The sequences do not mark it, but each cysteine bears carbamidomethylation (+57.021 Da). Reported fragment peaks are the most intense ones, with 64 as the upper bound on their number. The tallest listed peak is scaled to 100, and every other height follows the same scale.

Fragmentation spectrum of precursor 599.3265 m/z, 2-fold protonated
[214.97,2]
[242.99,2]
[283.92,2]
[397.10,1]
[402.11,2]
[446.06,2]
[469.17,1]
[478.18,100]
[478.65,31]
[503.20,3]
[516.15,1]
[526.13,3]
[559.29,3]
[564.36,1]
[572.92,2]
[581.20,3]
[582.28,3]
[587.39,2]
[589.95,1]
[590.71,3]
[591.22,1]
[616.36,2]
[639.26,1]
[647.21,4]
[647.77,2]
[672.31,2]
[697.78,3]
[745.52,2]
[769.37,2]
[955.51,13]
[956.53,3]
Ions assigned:
478.18	y9++
526.13	b5
559.29	y5
639.26	b6
672.31	y6
955.51	y9
956.53	y9 M+1
Possible peptides: {"EIPGEILEAAR": "very strong, 99%"}
Modified residues: none; Elemental formula: C52H88N14O18; Precursor mass error: -1.4 ppm; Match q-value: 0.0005; Precursor neutral mass: 1196.638 Da; Residues the ladder does not order: E1-I2, P3-E5, L7-R11

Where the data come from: This one is from Rhizobium cf. leguminosarum. Sample conditions: material: whole cell lysate; treatment: sulfoquinovose. Enzyme: trypsin. Acquired on LTQ Orbitrap Elite with CID. Fragment m/z values are accurate only to about 0.5.